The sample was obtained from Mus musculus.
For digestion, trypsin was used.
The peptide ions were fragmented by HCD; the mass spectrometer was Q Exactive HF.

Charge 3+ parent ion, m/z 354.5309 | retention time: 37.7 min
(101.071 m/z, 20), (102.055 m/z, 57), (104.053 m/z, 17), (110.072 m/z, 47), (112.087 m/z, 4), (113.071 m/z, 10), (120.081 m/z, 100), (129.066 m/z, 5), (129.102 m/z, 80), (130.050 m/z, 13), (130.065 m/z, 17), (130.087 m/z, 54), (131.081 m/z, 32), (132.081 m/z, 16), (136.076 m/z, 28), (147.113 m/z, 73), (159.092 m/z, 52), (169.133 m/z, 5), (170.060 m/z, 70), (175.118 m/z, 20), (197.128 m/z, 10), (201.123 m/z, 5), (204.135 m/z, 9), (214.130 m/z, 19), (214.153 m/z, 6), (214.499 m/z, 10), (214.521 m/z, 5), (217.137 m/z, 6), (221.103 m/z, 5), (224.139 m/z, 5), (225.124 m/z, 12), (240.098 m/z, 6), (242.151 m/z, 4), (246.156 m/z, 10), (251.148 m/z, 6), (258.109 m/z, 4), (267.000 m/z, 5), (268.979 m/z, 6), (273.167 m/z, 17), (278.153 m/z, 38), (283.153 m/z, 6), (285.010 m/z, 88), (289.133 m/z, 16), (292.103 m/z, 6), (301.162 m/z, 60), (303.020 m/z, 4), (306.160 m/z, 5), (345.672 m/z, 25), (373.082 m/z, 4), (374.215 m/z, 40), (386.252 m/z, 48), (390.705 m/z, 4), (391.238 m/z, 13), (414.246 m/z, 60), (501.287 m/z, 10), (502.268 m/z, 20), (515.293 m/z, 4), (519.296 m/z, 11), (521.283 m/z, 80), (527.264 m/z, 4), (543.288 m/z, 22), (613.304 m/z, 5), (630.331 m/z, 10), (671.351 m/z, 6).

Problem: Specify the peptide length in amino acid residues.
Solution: Number of residues: 9.

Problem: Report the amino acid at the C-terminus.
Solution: K, lysine.

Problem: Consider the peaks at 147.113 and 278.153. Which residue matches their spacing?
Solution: The gap amounts to 131.040; the matching residue is methionine (M) at residue mass 131.040.

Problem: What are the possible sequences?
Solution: RGSLEQIMK
Reliability: 0.99

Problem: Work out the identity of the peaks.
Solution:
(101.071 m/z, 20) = Imm-Q, (102.055 m/z, 57) = Imm-E, (104.053 m/z, 17) = Imm-M, (110.072 m/z, 47) = unknown, (112.087 m/z, 4) = Imm-R-NH3, (113.071 m/z, 10) = unknown, (120.081 m/z, 100) = unknown, (129.066 m/z, 5) = unknown, (129.102 m/z, 80) = y1-H2O, (130.050 m/z, 13) = unknown, (130.065 m/z, 17) = unknown, (130.087 m/z, 54) = y1-NH3, (131.081 m/z, 32) = unknown, (132.081 m/z, 16) = unknown, (136.076 m/z, 28) = unknown, (147.113 m/z, 73) = y1, (159.092 m/z, 52) = unknown, (169.133 m/z, 5) = unknown, (170.060 m/z, 70) = unknown, (175.118 m/z, 20) = unknown, (197.128 m/z, 10) = unknown, (201.123 m/z, 5) = unknown, (204.135 m/z, 9) = unknown, (214.130 m/z, 19) = b2, (214.153 m/z, 6) = unknown, (214.499 m/z, 10) = unknown, (214.521 m/z, 5) = unknown, (217.137 m/z, 6) = unknown, (221.103 m/z, 5) = unknown, (224.139 m/z, 5) = unknown, (225.124 m/z, 12) = unknown, (240.098 m/z, 6) = unknown, (242.151 m/z, 4) = unknown, (246.156 m/z, 10) = unknown, (251.148 m/z, 6) = unknown, (258.109 m/z, 4) = unknown, (267.000 m/z, 5) = unknown, (268.979 m/z, 6) = unknown, (273.167 m/z, 17) = a3, (278.153 m/z, 38) = y2, (283.153 m/z, 6) = b3-H2O, (285.010 m/z, 88) = unknown, (289.133 m/z, 16) = unknown, (292.103 m/z, 6) = unknown, (301.162 m/z, 60) = b3, (303.020 m/z, 4) = unknown, (306.160 m/z, 5) = unknown, (345.672 m/z, 25) = unknown, (373.082 m/z, 4) = unknown, (374.215 m/z, 40) = y3-NH3, (386.252 m/z, 48) = a4, (390.705 m/z, 4) = unknown, (391.238 m/z, 13) = y3, (414.246 m/z, 60) = b4, (501.287 m/z, 10) = y4-H2O, (502.268 m/z, 20) = y4-NH3, (515.293 m/z, 4) = a5, (519.296 m/z, 11) = y4, (521.283 m/z, 80) = unknown, (527.264 m/z, 4) = unknown, (543.288 m/z, 22) = b5, (613.304 m/z, 5) = unknown, (630.331 m/z, 10) = y5-H2O, (671.351 m/z, 6) = b6.

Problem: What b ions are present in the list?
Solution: b2, b3, b4, b5 and b6.

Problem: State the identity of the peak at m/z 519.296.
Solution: m/z 519.296 represents y4, namely the last 4 residues (QIMK), charge 1+.